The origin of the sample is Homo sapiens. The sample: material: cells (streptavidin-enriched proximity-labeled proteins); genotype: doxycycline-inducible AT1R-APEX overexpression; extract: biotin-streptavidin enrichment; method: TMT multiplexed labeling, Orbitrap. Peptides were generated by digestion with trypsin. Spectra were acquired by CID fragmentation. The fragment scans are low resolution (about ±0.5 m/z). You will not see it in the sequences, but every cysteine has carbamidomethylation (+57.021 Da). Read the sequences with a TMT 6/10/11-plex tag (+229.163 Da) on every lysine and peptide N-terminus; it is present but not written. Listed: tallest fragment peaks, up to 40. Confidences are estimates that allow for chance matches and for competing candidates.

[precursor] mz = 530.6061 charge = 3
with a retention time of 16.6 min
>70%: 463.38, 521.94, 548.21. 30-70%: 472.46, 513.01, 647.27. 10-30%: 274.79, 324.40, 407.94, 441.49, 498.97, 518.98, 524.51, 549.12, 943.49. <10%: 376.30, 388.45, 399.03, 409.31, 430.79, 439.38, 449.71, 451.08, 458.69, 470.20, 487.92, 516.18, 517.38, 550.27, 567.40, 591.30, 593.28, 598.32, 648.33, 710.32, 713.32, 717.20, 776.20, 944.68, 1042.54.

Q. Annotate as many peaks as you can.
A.
548.21 y4
521.94 b8 2+
463.38 b7-H2O 2+
472.46 b7 2+
513.01 b8-H2O 2+
647.27 y5
549.12 y4 M+1
274.79 y4 2+
524.51 prec-H2O 3+
943.49 b7
407.94 b6 2+
324.40 y5 2+
648.33 y5 M+1
713.32 b5
439.38 y7 2+
598.32 b4
944.68 b7 M+1
451.08 y3
776.20 y6
1042.54 b8

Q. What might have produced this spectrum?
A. GTPLDTEVPM(+15.99)ER
Match probability: 0.99
Lower-ranked matches: none in contention

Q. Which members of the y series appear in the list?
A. y3, y4, y5, y6 and y7.

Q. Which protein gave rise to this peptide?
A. Pyruvate carboxylase, mitochondrial (PC, P11498), residues 819 to 830.

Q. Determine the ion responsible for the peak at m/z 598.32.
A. You are looking at b4 at m/z 598.32, which corresponds to the first 4 residues (GTPL), charge 1+.

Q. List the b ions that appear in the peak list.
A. b4, b5, b6, b7 and b8.